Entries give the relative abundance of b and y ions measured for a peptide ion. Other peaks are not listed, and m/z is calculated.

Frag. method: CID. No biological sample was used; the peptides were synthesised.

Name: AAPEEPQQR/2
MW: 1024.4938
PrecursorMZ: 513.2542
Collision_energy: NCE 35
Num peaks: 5
442.217 999 y7²⁺
498.219 30 b5
528.289 30 y4
657.331 20 y5
883.427 20 y7

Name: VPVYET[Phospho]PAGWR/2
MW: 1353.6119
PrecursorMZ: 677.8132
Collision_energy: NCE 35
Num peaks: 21
197.128 30 b2
293.658 10 y5²⁺
296.197 50 b3
361.198 40 y2
418.220 60 y3
448.687 30 y7²⁺
459.260 60 b4
489.257 100 y4
530.218 60 y8²⁺
579.753 180 y9²⁺
586.310 360 y5
588.303 80 b5
628.279 999 y10²⁺
767.324 50 y6
769.317 40 b6
896.366 60 y7
937.407 20 b8
1059.430 140 y8
1158.498 80 y9
1180.507 20 b10
1255.551 10 y10

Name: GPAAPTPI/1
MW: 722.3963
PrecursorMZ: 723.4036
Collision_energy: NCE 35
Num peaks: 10
226.119 10 b3
229.155 589 y2
297.156 120 b4
330.202 50 y3
394.208 60 b5
427.255 999 y4
495.256 989 b6
498.292 360 y5
569.329 30 y6
592.309 40 b7